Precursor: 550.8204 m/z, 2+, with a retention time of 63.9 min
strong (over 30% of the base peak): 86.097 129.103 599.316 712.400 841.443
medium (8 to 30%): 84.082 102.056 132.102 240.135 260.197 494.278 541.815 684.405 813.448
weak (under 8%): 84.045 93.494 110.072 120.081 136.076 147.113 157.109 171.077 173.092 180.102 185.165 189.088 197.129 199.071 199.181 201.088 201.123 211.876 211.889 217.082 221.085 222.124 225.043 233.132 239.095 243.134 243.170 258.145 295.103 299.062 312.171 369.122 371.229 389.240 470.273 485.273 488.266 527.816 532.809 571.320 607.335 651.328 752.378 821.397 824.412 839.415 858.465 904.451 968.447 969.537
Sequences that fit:
1. RLAEEIEKL | firm, 99%
Elemental formula: C48H85N13O16 | Theoretical neutral mass: 1099.6237 Da | Matched intensity: 61% | Organism: Homo sapiens | Measured neutral mass: 1099.626 Da | Residues the ladder does not order: R1-E4
Matched peaks: 132.102 (y_1); 260.197 (y_2); 389.240 (y_3); 470.273 (b_4); 599.316 (b_5); 712.400 (b_6); 841.443 (b_7); 969.537 (b_8); 485.273 (b_8++); 243.170 (y_2-NH3); 371.229 (y_3-H2O); 824.412 (b_7-NH3); 571.320 (a_5); 684.405 (a_6); 813.448 (a_7); 541.815 (parent-H2O++); 173.092 (internal-AE-CO); 201.088 (internal-AE); 240.135 (internal-EK-H2O); 243.134 (internal-EI); 258.145 (internal-EK); 84.045 (E-H2O immonium); 84.082 (K-NH3 immonium); 86.097 (L/I immonium); 102.056 (E immonium)

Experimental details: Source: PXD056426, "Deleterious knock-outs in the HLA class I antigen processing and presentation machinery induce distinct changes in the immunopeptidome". The sample was taken from Homo sapiens. The study examines how knocking out single genes of the HLA class I antigen processing and presentation machinery (B2M, TAP1, TAP2, TAPBP, IRF2, PDIA3, ERAP1, GANAB, SPPL3, CANX, CALR) in isogenic HAP1 cells changes the presented immunopeptidome compared with wild type cells. Three biological replicates per clone were immunoprecipitated for HLA-I peptides and measured by DDA and DIA, alongside shotgun proteomics. Sample conditions: strain: HAP1; material: cultured cells; extract: HLA class I immunopeptides (W6/32 immunoprecipitation). Sample preparation did not include digestion with a protease. Measured on Q Exactive HF (HCD).